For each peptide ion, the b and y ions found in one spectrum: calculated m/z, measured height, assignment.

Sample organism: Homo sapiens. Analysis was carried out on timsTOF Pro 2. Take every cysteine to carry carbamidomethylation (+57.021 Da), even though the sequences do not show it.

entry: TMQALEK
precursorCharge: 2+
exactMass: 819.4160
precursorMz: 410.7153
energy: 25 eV
mz: [276.155, 361.154, 389.239, 460.277, 545.275, 588.335, 674.318, 719.376]
relInt: [34, 35, 28, 61, 24, 100, 31, 31]
annotation: ["y2", "b3", "y3", "y4", "b5", "y5", "b6", "y6"]

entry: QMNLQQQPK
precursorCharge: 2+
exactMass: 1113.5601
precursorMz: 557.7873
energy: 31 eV
mz: [244.166, 260.106, 372.224, 374.149, 487.233, 500.283, 615.292, 628.341, 741.425, 743.350, 855.468, 871.409, 986.509]
relInt: [4, 23, 20, 23, 17, 100, 19, 61, 80, 5, 47, 5, 18]
annotation: ["y2", "b2", "y3", "b3", "b4", "y4", "b5", "y5", "y6", "b6", "y7", "b7", "y8"]

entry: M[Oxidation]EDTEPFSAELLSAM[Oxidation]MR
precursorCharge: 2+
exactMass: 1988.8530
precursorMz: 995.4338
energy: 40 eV
mz: [611.264, 622.203, 724.348, 966.475, 1024.393, 1037.512, 1266.519, 1368.665, 1379.604]
relInt: [74, 71, 72, 100, 29, 15, 36, 14, 61]
annotation: ["y5", "b5", "y6", "y8", "b9", "y9", "b11", "y12", "b12"]

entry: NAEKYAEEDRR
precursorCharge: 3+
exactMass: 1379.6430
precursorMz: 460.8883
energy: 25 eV
mz: [288.148, 315.130, 331.220, 339.166, 388.188, 446.247, 469.720, 533.767, 575.290, 598.289, 603.773, 633.807, 704.332, 775.369, 938.433, 1050.438, 1066.528]
relInt: [23, 25, 17, 14, 20, 3, 46, 43, 18, 100, 9, 54, 11, 12, 16, 11, 16]
annotation: ["y4²⁺", "b3", "y2", "b6²⁺", "y6²⁺", "y3", "y7²⁺", "y8²⁺", "y4", "y9²⁺", "b10²⁺", "y10²⁺", "y5", "y6", "y7", "b9", "y8"]

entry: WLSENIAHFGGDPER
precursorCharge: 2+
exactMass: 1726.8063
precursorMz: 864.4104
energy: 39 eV
mz: [401.214, 516.241, 630.284, 630.288, 777.353, 814.409, 914.411, 985.449, 1428.650]
relInt: [100, 39, 61, 32, 61, 34, 46, 29, 17]
annotation: ["y3", "y4", "y6", "b5", "y7", "b7", "y8", "y9", "y13"]

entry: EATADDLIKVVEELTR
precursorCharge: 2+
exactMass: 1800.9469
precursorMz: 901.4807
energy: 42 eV
mz: [373.172, 488.199, 518.293, 647.336, 716.310, 746.404, 829.394, 845.473, 973.568, 1086.652, 1155.626, 1199.736, 1314.763]
relInt: [100, 72, 22, 35, 37, 46, 55, 88, 27, 57, 11, 32, 42]
annotation: ["b4", "b5", "y4", "y5", "b7", "y6", "b8", "y7", "y8", "y9", "b11", "y10", "y11"]

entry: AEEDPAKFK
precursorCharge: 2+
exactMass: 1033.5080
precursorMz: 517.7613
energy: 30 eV
mz: [294.181, 330.130, 422.276, 445.157, 493.313, 590.366, 613.246, 705.393, 834.436, 888.410, 963.478]
relInt: [24, 13, 12, 4, 18, 100, 25, 45, 65, 11, 13]
annotation: ["y2", "b3", "y3", "b4", "y4", "y5", "b6", "y6", "y7", "b8", "y8"]

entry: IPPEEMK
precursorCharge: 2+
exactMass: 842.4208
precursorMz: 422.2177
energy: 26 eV
mz: [278.153, 407.196, 536.238, 566.282, 633.291, 697.323, 730.344]
relInt: [29, 17, 24, 15, 100, 14, 70]
annotation: ["y2", "y3", "y4", "b5", "y5", "b6", "y6"]

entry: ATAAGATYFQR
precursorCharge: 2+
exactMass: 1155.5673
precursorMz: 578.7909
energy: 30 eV
mz: [244.129, 303.178, 315.166, 372.188, 443.225, 450.246, 544.273, 613.309, 714.357, 785.394, 842.416, 854.404, 913.453, 984.490, 1085.537]
relInt: [8, 13, 6, 5, 8, 8, 11, 19, 43, 18, 100, 1, 43, 30, 5]
annotation: ["b3", "y2", "b4", "b5", "b6", "y3", "b7", "y4", "y5", "y6", "y7", "b9", "y8", "y9", "y10"]

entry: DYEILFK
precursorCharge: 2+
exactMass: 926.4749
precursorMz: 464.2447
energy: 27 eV
mz: [279.098, 294.181, 407.265, 408.140, 520.349, 521.224, 649.392, 812.455]
relInt: [16, 20, 45, 57, 29, 24, 100, 10]
annotation: ["b2", "y2", "y3", "b3", "y4", "b4", "y5", "y6"]

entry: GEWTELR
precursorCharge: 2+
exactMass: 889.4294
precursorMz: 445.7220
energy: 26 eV
mz: [288.203, 373.151, 417.246, 474.198, 518.293, 704.373]
relInt: [7, 16, 26, 24, 21, 100]
annotation: ["y2", "b3", "y3", "b4", "y4", "y5"]